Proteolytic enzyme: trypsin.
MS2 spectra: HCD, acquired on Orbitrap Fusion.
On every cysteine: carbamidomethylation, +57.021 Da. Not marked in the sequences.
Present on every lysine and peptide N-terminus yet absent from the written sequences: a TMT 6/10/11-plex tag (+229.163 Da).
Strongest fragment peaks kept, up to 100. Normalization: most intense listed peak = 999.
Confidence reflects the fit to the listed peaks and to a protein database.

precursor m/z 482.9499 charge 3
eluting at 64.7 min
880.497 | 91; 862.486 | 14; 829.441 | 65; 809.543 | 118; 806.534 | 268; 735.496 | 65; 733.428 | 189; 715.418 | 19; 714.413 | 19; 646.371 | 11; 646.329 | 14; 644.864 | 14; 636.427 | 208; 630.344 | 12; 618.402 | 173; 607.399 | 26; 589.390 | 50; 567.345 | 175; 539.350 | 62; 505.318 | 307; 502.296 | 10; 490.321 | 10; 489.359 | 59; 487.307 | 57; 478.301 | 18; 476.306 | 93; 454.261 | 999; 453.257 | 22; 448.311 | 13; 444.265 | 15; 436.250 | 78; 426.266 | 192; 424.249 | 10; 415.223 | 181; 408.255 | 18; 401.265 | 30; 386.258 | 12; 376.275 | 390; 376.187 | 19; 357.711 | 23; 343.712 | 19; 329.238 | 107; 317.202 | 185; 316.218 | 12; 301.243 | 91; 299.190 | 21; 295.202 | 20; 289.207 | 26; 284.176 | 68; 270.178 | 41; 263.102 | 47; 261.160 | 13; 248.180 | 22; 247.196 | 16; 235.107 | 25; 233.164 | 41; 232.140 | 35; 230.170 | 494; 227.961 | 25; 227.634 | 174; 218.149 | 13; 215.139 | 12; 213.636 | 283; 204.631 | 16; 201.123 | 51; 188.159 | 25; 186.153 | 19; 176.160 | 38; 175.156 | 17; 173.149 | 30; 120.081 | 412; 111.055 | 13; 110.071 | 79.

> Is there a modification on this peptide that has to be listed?
No.

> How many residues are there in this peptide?
8 amino acid residues.

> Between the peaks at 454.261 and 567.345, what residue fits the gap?
Peak-to-peak difference 113.084; matches leucine or isoleucine (L/I), residue mass 113.084.

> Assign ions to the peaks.
y1 +K (376.275) | y2 +E (505.318) | y3 +L (618.402) | y4 +D (733.428) | y5 +F (880.497) | b1 +S (317.202) | b2 +H (454.261) | b2²⁺ (227.634) | b3 +L (567.345) | b3²⁺ (284.176) | b4 +F (714.413) | b4²⁺ (357.711) | b5 +D (829.441) | b5²⁺ (415.223) | y2-H2O (487.307) | y4-H2O (715.418) | y5-H2O (862.486) | b2-H2O (436.250) | a1 (289.207) | a2 (426.266) | a3 (539.350) | int. LF-CO (233.164) | int. FD-CO (235.107) | int. LF (261.160) | int. FD (263.102) | int. LFD (376.187) | H immonium (110.071) | F immonium (120.081) | cleaved tag (230.170)

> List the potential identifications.
SHLFDLEK
Reliability: 99%

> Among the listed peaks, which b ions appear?
b1, b2, b3, b4 and b5.